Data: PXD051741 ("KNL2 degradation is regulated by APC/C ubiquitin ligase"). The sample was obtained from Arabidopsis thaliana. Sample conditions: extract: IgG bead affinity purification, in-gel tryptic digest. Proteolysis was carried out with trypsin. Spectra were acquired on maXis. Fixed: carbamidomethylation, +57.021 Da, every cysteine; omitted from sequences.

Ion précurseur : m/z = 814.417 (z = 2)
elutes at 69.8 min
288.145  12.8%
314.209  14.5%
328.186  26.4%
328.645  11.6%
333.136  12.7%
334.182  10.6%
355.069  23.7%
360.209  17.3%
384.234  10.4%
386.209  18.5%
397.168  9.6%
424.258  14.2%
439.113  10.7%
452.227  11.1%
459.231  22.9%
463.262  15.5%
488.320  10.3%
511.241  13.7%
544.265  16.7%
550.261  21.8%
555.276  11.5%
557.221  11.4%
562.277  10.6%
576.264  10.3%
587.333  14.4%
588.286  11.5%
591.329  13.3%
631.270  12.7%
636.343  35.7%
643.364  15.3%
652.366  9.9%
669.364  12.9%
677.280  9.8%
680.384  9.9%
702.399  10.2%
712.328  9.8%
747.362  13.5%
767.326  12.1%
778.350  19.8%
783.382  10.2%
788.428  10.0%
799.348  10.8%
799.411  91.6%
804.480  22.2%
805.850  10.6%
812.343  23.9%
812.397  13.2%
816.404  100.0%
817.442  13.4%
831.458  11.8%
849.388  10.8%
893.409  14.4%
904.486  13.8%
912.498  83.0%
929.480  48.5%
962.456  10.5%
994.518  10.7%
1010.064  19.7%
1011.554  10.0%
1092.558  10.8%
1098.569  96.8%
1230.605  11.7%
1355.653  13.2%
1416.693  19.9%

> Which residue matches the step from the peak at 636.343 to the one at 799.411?
For a gap of 163.068, the match is tyrosine (Y), with residue mass 163.063.

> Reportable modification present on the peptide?
Negative.

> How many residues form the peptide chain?
It has 13 residues.

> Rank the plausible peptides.
VLDAMWLYALNYR
Confidence: 99%
Competing matches: -

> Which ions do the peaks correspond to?
328.19 b3; 452.23 y3; 636.34 y5; 799.41 y6; 912.50 y7; 1098.57 y8

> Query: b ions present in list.
b3.

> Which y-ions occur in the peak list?
y3, y5, y6, y7 and y8.

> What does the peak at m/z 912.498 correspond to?
At m/z 912.498 the ion is y7, which denotes the last 7 residues (LYALNYR), charge 1+.